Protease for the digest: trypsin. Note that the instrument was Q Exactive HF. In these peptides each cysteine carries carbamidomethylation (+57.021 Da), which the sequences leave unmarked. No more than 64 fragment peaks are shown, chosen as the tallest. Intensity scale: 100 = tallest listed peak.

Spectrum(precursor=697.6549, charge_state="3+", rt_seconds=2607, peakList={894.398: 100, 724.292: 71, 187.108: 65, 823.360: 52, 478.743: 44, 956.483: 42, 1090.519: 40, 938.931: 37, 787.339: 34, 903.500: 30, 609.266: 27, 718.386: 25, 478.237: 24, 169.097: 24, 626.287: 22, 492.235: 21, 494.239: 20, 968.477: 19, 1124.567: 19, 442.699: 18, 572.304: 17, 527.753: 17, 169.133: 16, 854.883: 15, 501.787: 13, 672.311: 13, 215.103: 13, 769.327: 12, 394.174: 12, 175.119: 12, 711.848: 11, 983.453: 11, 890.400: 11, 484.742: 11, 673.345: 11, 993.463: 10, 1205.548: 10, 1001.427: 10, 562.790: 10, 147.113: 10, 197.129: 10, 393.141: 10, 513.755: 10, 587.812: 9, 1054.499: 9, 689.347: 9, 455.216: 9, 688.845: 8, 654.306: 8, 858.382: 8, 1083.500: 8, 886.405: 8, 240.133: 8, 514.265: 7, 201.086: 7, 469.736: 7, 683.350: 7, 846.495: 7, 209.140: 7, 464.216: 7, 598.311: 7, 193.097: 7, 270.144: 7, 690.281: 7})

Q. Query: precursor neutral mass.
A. 2089.943 Da = 3 × (m/z − 1.00728).

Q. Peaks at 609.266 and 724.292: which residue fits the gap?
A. Gap 115.026: aspartate (D), residue mass 115.027.

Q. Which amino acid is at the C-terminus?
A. The residue is arginine (R).

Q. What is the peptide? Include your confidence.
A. DVPATNCKDPVAVDDMTSR
Certainty: confident

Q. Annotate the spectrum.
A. 169.10: int(PA) | 169.13: int(VP-CO) | 175.12: y1+ | 187.11: a2+ | 197.13: int(VP) | 215.10: b2+ | 270.14: int(PAT) | 494.24: y4+ | 609.27: y5+ | 626.29: b12-NH3++ | 672.31: int(PATNCK) | 724.29: y6+ | 823.36: y7+ | 854.88: y15++ | 886.41: b8+ | 890.40: y16++ | 894.40: y8+ | 938.93: y17++ | 993.46: y9+ | 1001.43: b9+ | 1090.52: y10+ | 1205.55: y11+

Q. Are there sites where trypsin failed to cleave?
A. The enzyme failed to cut after K8, giving a count of 1.

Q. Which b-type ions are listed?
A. b2, b8 and b9.

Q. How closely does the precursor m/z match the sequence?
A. The mass error is +1.0 ppm, as the calculated m/z is 697.6542.

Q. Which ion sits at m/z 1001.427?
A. Ion b9+ is the peak at m/z 1001.427: the first 9 residues (DVPATNCKD), charge 1+.